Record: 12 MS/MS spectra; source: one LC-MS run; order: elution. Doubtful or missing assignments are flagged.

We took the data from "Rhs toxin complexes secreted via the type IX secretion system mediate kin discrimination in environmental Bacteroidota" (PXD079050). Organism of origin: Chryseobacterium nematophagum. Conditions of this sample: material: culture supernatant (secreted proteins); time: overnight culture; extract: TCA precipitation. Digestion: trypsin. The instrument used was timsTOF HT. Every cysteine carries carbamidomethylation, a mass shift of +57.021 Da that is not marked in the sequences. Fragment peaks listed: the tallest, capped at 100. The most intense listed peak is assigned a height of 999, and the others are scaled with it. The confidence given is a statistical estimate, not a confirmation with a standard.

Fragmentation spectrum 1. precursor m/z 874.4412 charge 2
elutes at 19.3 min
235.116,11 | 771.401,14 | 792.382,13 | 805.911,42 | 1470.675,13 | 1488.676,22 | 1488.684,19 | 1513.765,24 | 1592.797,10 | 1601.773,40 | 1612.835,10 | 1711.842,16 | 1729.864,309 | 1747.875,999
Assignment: HPNGQQTTIGTSEHLK, probability 90%
Molecular formula: C73H118N24O26
Residues the ladder does not order: N3-I9, G10-H14
Fragment assignments: y7+ at 771.40 | y14+ at 1513.77 | y15++ at 805.91 | b14+ at 1488.68 | b15+ at 1601.77 | y15-H2O+ at 1592.80 | b14-H2O+ at 1470.68 | b15-H2O++ at 792.38 | p+ at 1747.88

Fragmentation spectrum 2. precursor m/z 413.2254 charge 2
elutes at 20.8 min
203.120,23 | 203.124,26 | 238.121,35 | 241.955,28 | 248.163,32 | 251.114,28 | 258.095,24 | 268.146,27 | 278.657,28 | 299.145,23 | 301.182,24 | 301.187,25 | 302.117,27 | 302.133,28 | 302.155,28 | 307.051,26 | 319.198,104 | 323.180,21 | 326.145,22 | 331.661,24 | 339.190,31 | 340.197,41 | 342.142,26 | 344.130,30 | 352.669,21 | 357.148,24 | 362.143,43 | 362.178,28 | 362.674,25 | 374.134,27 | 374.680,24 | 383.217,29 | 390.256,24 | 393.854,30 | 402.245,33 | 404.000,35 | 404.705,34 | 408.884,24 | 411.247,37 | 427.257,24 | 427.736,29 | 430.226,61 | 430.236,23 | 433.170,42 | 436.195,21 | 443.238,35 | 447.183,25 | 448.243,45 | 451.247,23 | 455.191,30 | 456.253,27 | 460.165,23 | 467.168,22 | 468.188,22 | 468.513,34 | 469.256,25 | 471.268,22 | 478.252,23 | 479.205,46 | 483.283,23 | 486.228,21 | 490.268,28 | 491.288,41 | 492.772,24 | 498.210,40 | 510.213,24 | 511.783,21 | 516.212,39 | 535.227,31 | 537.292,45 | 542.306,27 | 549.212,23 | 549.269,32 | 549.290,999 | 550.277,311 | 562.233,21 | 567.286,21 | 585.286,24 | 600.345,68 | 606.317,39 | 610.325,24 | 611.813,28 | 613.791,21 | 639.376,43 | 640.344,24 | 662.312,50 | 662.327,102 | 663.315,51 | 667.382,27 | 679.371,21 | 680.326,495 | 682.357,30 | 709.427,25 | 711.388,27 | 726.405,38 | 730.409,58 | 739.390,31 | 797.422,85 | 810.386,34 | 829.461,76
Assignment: YITETAK, probability 30%
Fragment assignments: y3+ at 319.20 | y4+ at 448.24 | y5+ at 549.29 | y3-H2O+ at 301.19 | y4-H2O+ at 430.23 | y6-NH3++ at 323.18 | p-NH3++ at 404.71 | int ETA at 302.13

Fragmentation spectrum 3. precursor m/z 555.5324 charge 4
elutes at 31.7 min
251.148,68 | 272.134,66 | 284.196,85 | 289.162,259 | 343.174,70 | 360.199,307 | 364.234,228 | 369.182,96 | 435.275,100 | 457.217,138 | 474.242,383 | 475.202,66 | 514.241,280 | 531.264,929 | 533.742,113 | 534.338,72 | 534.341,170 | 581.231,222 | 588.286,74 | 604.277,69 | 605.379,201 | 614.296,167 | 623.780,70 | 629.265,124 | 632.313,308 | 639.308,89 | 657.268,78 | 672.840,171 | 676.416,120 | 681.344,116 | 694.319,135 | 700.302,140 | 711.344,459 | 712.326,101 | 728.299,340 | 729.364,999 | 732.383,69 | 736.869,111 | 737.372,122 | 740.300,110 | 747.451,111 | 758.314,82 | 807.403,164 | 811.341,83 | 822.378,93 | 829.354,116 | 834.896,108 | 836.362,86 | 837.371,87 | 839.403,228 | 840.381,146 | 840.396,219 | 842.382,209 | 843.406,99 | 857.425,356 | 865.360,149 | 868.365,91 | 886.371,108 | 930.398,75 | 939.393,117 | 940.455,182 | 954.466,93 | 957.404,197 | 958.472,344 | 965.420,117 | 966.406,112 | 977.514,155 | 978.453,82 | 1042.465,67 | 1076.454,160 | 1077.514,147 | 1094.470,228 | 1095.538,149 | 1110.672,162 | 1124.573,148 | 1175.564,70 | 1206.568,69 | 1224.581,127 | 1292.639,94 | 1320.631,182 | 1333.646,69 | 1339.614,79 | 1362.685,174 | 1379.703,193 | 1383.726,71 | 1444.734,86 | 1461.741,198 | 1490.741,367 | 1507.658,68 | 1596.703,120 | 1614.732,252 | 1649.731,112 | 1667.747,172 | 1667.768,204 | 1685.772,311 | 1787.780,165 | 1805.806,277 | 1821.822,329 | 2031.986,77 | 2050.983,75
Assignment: GLIIHAAADDFHTQPTGNAGGR, probability 99%
Molecular formula: C95H147N31O31
Residues the ladder does not order: G1-I3, I4-H5, G20-R22
Fragment assignments: y3+ at 289.16 | y4+ at 360.20 | y5+ at 474.24 | y6+ at 531.26 | y7+ at 632.31 | y8+ at 729.36 | y9+ at 857.43 | y10+ at 958.47 | y11+ at 1095.54 | y16+ at 1614.73 | y17+ at 1685.77 | b3+ at 284.20 | b5+ at 534.34 | b6+ at 605.38 | b7+ at 676.42 | b8+ at 747.45 | b10+ at 977.51 | b11+ at 1124.57 | b13+ at 1362.69 | b14+ at 1490.74 | y3-NH3+ at 272.13 | y4-NH3+ at 343.17 | y5-NH3+ at 457.22 | y6-NH3+ at 514.24 | y7-H2O+ at 614.30 | y9-NH3+ at 840.40 | y10-H2O+ at 940.46 | y11-H2O+ at 1077.51 | y12-H2O+ at 1224.58 | y13-H2O+ at 1339.61 | y16-H2O+ at 1596.70 | y17-H2O+ at 1667.75 | y18-NH3+ at 1805.81 | y20-NH3+ at 2031.99 | b13-H2O++ at 672.84 | b14-H2O++ at 736.87 | int IIH at 364.23 | int IIHA at 435.28 | b14-H2O++ iso1 at 737.37

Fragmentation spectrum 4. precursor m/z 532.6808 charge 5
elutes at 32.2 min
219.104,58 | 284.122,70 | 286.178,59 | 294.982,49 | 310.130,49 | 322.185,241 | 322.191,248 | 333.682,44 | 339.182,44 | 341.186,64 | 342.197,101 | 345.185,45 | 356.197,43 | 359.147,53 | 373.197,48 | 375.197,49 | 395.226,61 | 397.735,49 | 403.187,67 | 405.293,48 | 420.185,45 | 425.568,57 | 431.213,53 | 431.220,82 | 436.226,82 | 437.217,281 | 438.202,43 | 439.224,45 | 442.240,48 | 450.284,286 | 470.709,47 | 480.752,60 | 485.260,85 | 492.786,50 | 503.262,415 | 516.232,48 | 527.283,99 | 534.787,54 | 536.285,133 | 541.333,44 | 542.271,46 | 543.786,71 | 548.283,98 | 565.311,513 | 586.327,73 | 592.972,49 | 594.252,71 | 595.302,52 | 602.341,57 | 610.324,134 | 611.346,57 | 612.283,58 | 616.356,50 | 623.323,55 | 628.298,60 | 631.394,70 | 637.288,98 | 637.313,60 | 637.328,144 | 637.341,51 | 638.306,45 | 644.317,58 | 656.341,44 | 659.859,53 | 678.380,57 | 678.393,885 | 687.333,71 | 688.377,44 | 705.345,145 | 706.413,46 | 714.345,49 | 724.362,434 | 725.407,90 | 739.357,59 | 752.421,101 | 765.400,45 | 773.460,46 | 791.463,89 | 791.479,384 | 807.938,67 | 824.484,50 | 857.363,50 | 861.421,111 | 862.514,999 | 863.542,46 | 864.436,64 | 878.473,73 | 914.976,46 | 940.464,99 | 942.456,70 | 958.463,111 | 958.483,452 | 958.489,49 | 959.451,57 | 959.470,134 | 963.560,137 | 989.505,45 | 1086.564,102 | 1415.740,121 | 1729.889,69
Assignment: unassigned
Several fragments fit a peptide of similar m/z: TTALLDKFR (2+), giving y2+ at 322.19 | y3+ at 450.28 | y4+ at 565.31 | y5+ at 678.39 | y6+ at 791.48 | y7+ at 862.51 | y8+ at 963.56

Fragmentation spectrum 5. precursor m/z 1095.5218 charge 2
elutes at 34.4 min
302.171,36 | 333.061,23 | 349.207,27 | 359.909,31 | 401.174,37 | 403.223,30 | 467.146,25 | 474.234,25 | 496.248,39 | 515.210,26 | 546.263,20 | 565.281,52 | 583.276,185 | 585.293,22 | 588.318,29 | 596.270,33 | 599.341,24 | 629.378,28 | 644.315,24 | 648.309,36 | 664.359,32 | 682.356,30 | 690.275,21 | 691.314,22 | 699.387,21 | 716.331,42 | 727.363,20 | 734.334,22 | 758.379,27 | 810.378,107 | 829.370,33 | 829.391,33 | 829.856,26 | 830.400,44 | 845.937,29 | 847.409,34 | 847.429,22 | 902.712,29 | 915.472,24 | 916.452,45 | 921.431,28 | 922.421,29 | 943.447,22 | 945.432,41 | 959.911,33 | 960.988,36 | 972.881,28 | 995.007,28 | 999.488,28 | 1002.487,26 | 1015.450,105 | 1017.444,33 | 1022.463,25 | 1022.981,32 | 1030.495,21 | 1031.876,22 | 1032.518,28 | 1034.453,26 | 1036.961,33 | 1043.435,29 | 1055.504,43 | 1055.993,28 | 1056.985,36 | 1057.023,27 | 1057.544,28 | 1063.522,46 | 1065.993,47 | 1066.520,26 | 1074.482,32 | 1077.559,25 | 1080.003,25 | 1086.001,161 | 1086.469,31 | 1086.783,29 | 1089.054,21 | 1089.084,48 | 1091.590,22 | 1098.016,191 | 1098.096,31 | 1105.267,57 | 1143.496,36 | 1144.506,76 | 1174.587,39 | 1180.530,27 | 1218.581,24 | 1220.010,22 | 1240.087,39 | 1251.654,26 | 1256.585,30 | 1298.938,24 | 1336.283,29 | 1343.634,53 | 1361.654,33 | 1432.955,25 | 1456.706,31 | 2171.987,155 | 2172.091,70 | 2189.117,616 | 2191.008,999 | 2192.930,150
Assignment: no reliable match
Several fragments fit a peptide of similar m/z: TTVTDNTLSLQGM[Oxidation]EVSM[Oxidation]TTK (2+), giving b3+ at 302.17 | y3+ at 349.21 | y5+ at 583.28 | y9+ at 1015.45 | y10+ at 1143.50 | b11+ at 1174.59 | y11+ at 1256.59 | y13+ at 1456.71

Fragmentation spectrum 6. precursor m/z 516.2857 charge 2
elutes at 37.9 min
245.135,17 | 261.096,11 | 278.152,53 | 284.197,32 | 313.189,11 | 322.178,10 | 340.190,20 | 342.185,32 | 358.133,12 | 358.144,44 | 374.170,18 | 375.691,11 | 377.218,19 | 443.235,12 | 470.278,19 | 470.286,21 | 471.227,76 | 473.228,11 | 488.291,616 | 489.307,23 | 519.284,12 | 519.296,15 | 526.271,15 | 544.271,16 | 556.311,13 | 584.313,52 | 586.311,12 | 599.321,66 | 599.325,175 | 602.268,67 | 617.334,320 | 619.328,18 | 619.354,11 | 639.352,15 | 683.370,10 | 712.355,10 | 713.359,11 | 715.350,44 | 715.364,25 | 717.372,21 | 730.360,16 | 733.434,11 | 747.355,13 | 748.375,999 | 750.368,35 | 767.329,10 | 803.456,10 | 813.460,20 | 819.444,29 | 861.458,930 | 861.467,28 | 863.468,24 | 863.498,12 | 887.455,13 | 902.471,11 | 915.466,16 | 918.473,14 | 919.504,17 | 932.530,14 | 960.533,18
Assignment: AVIMEPIMK, probability 99%
Molecular formula: C46H82N10O12S2
Residues the ladder does not order: P6-I7, M8-K9
Fragment assignments: y2+ at 278.15 | y4+ at 488.29 | y5+ at 617.33 | y6+ at 748.38 | y7+ at 861.46 | y8+ at 960.53 | b3+ at 284.20 | y4-H2O+ at 470.28 | y5-H2O+ at 599.32 | y6-H2O+ at 730.36 | b5-H2O+ at 526.27 | int EPI-H2O at 322.18 | int EPI at 340.19 | int PIM at 342.19 | int MEP at 358.14 | int IMEP at 471.23

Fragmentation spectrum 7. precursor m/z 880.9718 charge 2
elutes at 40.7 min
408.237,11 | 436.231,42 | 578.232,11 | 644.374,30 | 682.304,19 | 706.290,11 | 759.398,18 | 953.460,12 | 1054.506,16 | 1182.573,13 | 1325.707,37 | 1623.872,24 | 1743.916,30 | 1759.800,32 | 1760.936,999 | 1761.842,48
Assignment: none found

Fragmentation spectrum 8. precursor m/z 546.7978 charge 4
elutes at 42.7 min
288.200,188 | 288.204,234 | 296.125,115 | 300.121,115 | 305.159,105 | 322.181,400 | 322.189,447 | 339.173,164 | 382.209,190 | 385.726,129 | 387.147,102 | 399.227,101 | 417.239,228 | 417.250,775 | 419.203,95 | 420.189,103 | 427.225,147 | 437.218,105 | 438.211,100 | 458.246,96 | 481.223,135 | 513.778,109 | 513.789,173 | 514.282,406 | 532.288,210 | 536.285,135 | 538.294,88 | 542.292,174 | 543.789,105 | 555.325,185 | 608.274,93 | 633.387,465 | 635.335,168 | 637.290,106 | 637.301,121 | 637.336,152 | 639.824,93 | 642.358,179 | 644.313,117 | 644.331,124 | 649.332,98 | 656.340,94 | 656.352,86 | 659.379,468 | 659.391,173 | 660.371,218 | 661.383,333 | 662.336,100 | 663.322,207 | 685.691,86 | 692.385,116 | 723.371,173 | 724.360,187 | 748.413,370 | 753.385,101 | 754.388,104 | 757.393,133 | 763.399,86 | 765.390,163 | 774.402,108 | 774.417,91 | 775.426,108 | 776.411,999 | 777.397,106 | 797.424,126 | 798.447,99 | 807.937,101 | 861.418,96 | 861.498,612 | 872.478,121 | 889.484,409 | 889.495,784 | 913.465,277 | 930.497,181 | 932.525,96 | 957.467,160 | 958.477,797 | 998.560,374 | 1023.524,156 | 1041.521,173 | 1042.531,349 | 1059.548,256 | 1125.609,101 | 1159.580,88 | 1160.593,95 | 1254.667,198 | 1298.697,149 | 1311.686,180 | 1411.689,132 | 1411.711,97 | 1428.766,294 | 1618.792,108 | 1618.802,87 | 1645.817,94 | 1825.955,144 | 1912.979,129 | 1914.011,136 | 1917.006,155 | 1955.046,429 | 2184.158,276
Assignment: IDFRPFIHVEGVDNKELR, probability 99%
Molecular formula: C99H154N28O28
Residues the ladder does not order: I1-R4, P5-F6, N14-K15, L17-R18
Fragment assignments: y2+ at 288.20 | y3+ at 417.25 | y5+ at 659.38 | y6+ at 774.42 | y8+ at 930.50 | y9+ at 1059.55 | b4+ at 532.29 | b6+ at 776.41 | b7+ at 889.50 | b8++ at 513.78 | b9+ at 1125.61 | b10+ at 1254.67 | b11+ at 1311.69 | b11++ at 656.34 | b13++ at 763.40 | y3-H2O+ at 399.23 | y5-NH3+ at 642.36 | y6-NH3+ at 757.39 | y8-NH3+ at 913.47 | y9-H2O+ at 1041.52 | y9-NH3+ at 1042.53 | y11-NH3++ at 639.82 | b4-H2O+ at 514.28 | b7-NH3+ at 872.48 | b13-H2O++ at 754.39 | a6+ at 748.41 | a7+ at 861.50 | p-H2O++++ at 542.29 | p+ at 2184.16 | int DFR at 419.20

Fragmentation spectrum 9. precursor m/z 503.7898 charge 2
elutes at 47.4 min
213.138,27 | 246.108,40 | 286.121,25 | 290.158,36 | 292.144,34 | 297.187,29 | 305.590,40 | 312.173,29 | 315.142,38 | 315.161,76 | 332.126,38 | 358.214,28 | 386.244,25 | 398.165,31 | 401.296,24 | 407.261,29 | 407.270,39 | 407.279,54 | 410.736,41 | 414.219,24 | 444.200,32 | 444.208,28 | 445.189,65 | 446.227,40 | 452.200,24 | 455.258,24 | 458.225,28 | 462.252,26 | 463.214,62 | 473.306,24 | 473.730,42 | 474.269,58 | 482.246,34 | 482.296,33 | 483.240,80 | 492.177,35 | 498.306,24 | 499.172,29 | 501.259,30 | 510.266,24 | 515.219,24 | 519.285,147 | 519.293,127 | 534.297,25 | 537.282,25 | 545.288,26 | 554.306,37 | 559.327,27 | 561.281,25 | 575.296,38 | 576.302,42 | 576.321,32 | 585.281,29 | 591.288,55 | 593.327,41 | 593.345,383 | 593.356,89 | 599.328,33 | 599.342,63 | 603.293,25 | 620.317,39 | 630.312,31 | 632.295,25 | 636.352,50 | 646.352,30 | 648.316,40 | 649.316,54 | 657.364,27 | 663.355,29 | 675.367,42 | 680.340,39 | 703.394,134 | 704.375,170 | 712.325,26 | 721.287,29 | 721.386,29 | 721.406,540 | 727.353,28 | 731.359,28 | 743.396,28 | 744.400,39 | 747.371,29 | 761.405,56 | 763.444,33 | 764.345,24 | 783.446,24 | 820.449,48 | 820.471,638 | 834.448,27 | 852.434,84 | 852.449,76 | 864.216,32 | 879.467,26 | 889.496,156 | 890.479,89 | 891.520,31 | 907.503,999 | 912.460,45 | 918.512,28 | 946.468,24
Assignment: VSVQWFLK, probability 98%
Molecular formula: C50H75N11O11
Residues the ladder does not order: L7-K8
Fragment assignments: y3+ at 407.26 | y4+ at 593.35 | y5+ at 721.41 | y6+ at 820.47 | y6++ at 410.74 | y7+ at 907.50 | b6+ at 747.37 | y4-NH3+ at 576.32 | y5-NH3+ at 704.38 | y7-H2O+ at 889.50 | y7-NH3+ at 890.48 | int QW at 315.14 | int VQWF at 561.28 | int QWFL at 575.30

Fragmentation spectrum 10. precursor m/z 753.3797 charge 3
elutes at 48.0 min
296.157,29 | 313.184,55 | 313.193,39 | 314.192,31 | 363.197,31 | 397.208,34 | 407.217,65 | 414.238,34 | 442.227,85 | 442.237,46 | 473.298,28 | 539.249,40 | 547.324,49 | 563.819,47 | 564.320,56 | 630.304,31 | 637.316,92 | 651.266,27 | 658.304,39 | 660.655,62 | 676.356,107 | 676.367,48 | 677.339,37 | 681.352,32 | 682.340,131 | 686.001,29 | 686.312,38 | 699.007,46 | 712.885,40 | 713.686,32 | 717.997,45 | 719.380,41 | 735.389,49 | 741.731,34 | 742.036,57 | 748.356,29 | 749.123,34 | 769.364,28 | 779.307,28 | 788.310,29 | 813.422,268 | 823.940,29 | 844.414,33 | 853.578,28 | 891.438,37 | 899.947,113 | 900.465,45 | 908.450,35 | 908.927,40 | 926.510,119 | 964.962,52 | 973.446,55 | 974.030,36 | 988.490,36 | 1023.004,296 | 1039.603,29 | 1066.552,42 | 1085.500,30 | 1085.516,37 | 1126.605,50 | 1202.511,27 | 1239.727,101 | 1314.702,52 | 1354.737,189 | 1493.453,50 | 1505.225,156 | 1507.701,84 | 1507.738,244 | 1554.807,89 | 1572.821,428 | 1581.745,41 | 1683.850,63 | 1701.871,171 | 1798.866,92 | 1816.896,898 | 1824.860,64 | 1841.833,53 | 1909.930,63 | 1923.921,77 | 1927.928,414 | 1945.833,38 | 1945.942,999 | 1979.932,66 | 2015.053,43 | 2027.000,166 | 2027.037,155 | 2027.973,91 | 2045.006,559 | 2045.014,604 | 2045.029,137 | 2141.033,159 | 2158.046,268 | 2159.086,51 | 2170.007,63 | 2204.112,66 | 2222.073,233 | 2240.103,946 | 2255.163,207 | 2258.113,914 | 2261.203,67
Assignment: unassigned

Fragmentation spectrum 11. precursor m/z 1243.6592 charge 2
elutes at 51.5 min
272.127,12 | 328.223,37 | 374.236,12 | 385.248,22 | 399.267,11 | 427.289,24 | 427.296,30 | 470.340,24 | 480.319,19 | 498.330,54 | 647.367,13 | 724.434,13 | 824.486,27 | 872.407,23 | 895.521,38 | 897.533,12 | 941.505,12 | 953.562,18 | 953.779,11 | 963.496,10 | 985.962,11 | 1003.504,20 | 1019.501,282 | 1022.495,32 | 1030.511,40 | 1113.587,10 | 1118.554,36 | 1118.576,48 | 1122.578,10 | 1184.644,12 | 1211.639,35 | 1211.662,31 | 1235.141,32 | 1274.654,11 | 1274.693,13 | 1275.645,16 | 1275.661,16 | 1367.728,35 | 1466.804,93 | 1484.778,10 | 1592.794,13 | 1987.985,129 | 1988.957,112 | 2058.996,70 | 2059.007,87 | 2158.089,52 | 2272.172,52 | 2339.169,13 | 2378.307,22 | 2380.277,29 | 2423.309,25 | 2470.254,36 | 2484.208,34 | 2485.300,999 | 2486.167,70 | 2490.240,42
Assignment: no reliable match
Several fragments fit a peptide of similar m/z: TLIVAPQTAGCVGVVPM[Oxidation]QCLQVK (2+), giving b3+ at 328.22 | b4+ at 427.29 | b5+ at 498.33 | b8+ at 824.49 | b9+ at 895.52 | y8+ at 1019.50 | y9+ at 1118.58 | b12+ at 1211.64 | y11+ at 1274.65 | b14+ at 1367.73 | b15+ at 1466.80 | y18+ at 1987.99 | y19+ at 2059.01 | y20+ at 2158.09

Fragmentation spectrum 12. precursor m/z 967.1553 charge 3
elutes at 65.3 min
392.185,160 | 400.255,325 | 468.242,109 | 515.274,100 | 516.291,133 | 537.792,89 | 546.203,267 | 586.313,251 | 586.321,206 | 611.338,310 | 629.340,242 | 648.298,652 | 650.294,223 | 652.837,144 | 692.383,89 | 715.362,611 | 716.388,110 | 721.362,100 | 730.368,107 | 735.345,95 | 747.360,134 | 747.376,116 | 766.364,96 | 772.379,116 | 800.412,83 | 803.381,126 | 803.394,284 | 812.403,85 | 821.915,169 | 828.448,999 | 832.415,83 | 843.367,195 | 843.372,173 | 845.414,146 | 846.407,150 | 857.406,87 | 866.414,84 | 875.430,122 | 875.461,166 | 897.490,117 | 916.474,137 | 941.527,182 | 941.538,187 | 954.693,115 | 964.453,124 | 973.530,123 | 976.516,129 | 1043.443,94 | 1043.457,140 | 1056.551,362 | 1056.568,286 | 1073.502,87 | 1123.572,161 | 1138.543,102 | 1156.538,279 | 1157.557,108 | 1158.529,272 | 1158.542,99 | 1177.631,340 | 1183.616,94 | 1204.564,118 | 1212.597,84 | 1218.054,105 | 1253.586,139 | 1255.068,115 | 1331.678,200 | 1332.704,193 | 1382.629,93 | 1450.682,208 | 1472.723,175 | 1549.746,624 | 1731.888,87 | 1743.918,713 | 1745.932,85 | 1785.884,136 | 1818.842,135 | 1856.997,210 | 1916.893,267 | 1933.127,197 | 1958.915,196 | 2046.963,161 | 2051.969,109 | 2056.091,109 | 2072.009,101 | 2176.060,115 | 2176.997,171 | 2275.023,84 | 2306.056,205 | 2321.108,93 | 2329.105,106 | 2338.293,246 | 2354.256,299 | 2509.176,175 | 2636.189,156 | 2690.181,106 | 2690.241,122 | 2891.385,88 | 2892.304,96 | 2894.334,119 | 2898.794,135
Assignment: EADETPLSAELPQSVYLDIIEADPGVK, probability 99%
Molecular formula: C128H203N29O47
Residues the ladder does not order: E1-T5, P6-S8, A9-E10, Q13-S14, Y16-L17, P24-K27
Fragment assignments: y4+ at 400.26 | y5+ at 515.27 | y6+ at 586.32 | y7+ at 715.36 | y8+ at 828.45 | y9+ at 941.53 | y10+ at 1056.55 | y12+ at 1332.70 | y13++ at 716.39 | y16+ at 1743.92 | y17+ at 1857.00 | y22+ at 2354.26 | y22++ at 1177.63 | b5+ at 546.20 | b8+ at 843.37 | b10+ at 1043.46 | b11+ at 1156.54 | b12+ at 1253.59 | b18+ at 1958.92 | b19+ at 2072.01 | b11-H2O+ at 1138.54 | b14-H2O+ at 1450.68 | b15-H2O+ at 1549.75 | int YLD at 392.19 | int ELPQ at 468.24 | int PLSAEL at 611.34